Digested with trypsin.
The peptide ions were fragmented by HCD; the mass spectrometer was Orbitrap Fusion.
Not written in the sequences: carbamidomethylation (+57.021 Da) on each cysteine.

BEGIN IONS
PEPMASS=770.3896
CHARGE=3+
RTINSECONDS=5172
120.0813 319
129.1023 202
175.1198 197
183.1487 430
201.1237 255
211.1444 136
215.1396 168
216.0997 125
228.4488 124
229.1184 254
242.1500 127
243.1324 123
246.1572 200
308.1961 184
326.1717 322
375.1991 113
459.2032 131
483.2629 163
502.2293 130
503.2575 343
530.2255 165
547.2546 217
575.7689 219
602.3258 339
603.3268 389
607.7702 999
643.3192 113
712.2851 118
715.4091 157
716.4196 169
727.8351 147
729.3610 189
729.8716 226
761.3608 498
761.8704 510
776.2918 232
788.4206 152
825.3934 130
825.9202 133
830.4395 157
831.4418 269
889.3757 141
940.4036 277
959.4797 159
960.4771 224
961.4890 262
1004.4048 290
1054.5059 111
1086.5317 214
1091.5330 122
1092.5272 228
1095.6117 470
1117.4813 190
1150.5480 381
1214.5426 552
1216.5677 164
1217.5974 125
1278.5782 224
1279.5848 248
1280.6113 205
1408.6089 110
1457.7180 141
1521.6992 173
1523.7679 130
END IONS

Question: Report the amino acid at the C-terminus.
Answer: R (arginine).

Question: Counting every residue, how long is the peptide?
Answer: A total of 19 residues.

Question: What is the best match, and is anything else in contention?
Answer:
  LDGNFLKPPIPLDLM(ox)M(ox)CFR	99%

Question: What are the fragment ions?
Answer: 607.7702: y9 2+, 1214.5426: y9, 761.3608: y12 2+, 1095.6117: b10, 326.1717: internal PLD, 120.0813: Imm-F, 1004.4048: y7, 940.4036: y7-CH4SO, 201.1237: a2, 229.1184: b2, 776.2918: y5, 575.7689: y9-CH4SO 2+, 547.2546: b5, 175.1198: y1, 1117.4813: y8, 308.1961: internal PPI, 1521.6992: y12, 530.2255: b5-NH3, 483.2629: b9-NH3 2+, 788.4206: b7, 889.3757: y6, 643.3192: b6-NH3

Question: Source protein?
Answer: Prolargin (Prelp, Q9EQP5), residues 352 to 370.

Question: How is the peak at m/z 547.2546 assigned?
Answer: The peak at m/z 547.2546 comes from b5, that is, the first 5 residues (LDGNF), charge 1+.

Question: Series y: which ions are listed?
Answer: y1, y5, y6, y7, y8, y9 and y12.

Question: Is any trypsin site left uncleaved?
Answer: Missed sites: 0.